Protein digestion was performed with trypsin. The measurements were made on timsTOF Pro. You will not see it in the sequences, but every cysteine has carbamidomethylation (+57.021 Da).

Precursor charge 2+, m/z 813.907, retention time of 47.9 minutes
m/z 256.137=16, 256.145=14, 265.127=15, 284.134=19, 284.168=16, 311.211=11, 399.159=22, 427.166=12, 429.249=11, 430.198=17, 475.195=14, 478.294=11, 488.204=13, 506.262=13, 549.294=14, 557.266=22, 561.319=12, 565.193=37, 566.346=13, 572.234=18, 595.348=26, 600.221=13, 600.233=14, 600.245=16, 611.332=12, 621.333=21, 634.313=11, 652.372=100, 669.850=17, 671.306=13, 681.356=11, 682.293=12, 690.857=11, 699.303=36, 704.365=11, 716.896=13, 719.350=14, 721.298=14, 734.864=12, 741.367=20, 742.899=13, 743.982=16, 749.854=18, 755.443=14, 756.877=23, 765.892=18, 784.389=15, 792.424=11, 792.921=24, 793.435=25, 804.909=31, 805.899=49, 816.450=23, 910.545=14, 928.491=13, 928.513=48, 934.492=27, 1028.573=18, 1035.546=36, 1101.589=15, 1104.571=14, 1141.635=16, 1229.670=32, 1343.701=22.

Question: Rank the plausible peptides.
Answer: PWDSNVLYGPLHTK
P(correct): 99%

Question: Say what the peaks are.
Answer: [(595.348, "y5"), (652.372, "y6 +G"), (928.513, "y8 +LY"), (1141.635, "y10 +NV"), (1343.701, "y12 +DS"), (284.134, "b2 +PW"), (399.159, "b3 +D"), (600.245, "b5 +SN"), (699.303, "b6 +V"), (756.877, "y13-NH3²⁺"), (682.293, "b6-NH3"), (256.145, "a2"), (671.306, "a6"), (804.909, "parent-H2O²⁺")]

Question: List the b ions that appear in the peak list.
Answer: b2, b3, b5 and b6.